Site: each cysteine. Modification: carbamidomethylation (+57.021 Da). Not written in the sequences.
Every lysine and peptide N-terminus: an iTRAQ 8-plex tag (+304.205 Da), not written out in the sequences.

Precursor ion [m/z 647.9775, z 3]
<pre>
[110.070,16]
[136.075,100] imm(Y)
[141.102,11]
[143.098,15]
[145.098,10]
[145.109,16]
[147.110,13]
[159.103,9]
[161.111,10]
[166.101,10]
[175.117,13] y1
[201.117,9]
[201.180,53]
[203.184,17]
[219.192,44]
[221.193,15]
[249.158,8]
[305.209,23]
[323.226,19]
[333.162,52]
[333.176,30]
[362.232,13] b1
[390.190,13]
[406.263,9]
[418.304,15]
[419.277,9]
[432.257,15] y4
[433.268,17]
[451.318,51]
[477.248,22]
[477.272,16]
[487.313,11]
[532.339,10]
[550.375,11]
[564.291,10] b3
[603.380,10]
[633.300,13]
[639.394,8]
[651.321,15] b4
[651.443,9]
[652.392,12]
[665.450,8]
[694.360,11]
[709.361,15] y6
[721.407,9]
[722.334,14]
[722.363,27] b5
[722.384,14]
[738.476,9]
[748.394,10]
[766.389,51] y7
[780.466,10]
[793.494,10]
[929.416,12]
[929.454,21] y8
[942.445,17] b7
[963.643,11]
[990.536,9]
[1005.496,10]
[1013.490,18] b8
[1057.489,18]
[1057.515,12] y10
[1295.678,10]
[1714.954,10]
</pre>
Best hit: GN[Deamidated]SSAYGAYGNYSLGR
Reliability: 95%
Mods: deamidation on N2; Molecular formula: C77[13C]7H124N23[15N]O29; Calculated mass: 1940.9171 Da; Mass error: -3.3 ppm; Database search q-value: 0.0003; Protein match: K Homology domain-containing protein (Ahy_B04g073237, A0A444ZQ39); Protein's organism: Arachis hypogaea; Observed mass: 1940.911 Da; Stretches of unproven order: N2-S3, N11-Y12, S13-G15

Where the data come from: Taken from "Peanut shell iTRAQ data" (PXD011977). Species of origin: Arachis hypogaea. Recorded for this sample: run type: fraction series; material: shell; extract: high-pH reversed-phase peptide fraction; itraq channels: mixed treatment conditions. enzyme=trypsin. Acquisition was done on TripleTOF 5600.